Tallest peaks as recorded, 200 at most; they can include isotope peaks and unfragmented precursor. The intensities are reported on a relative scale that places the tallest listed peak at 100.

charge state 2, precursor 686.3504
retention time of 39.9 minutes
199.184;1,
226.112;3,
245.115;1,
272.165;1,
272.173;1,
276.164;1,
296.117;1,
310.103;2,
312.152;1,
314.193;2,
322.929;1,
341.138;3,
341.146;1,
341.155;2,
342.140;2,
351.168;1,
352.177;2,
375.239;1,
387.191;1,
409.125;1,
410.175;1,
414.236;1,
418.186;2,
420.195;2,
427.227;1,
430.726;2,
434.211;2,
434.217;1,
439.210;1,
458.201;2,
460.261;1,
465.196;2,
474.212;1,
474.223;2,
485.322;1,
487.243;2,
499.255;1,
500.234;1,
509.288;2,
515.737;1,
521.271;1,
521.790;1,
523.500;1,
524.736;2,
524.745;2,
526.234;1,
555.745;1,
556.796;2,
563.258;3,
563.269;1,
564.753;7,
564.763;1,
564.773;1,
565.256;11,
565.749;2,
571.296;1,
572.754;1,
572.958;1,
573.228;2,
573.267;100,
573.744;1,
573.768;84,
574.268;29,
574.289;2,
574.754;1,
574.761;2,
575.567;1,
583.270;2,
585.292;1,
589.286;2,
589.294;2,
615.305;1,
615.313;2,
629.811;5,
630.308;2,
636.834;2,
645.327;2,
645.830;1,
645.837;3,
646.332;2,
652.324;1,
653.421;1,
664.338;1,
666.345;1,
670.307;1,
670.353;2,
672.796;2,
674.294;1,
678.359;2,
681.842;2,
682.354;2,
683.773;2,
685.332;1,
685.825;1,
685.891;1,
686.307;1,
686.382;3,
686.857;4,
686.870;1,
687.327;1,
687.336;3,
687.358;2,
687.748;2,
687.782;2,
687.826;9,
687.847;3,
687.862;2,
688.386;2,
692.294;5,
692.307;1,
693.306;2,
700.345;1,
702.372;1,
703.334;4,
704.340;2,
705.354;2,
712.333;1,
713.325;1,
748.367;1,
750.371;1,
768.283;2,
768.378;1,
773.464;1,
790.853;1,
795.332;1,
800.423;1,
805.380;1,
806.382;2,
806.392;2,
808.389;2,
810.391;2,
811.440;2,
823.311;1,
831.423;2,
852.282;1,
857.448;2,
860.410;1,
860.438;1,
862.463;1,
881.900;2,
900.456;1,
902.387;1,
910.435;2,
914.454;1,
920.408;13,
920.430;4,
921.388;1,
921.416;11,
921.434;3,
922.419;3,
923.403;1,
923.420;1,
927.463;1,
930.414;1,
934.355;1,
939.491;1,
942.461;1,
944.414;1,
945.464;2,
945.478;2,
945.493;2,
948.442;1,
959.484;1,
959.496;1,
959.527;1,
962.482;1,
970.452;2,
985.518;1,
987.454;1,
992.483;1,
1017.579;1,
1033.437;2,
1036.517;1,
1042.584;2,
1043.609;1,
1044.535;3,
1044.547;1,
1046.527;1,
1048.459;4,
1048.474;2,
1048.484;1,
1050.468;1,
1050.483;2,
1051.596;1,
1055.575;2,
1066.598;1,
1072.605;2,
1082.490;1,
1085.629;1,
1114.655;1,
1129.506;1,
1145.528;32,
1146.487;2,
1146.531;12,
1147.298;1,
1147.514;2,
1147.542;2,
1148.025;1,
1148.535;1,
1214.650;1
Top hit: IIPQDIEEQMR [99%]
Elemental formula: C58H98N16O20S
Theoretical neutral mass: 1370.6864 Da
Error: -0.1 ppm
Cleavages seen: 8 of 10
Species: Candidatus Lokiarchaeum
Precursor neutral mass: 1370.686 Da
Residues whose order the peaks leave open: Q9-R11
Interpreted peaks: 341.146 = int. PQD; 434.211 = y(3); 500.234 = int. IEEQ; 515.737 = y(8)-H2O++; 524.736 = y(8)++; 563.258 = y(4); 564.753 = y(9)-NH3++; 573.267 = y(9)++; 573.768 = y(9)++ M+1; 574.268 = y(9)++ M+2; 583.270 = int. PQDIE; 629.811 = y(10)++; 630.308 = y(10)++ M+1; 674.294 = y(5)-H2O; 692.294 = y(5); 805.380 = y(6); 902.387 = y(7)-H2O; 920.408 = y(7); 921.416 = y(7) M+1; 922.419 = y(7) M+2; 923.420 = y(7) M+3; 1048.474 = y(8); 1145.528 = y(9); 1146.531 = y(9) M+1; 1147.542 = y(9) M+2

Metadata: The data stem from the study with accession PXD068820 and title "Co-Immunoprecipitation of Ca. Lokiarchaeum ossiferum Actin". The sample is from Candidatus Lokiarchaeum ossiferum. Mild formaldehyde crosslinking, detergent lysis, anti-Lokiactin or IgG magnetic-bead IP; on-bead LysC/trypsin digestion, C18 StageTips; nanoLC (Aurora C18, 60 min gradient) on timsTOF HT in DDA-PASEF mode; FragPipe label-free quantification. Recorded for this sample: material: formaldehyde-crosslinked cell lysate; treatment: IgG beads (control); extract: immunoprecipitation, on-bead digest. The proteins underwent trypsin digestion. Tandem mass spectra were obtained on timsTOF HT.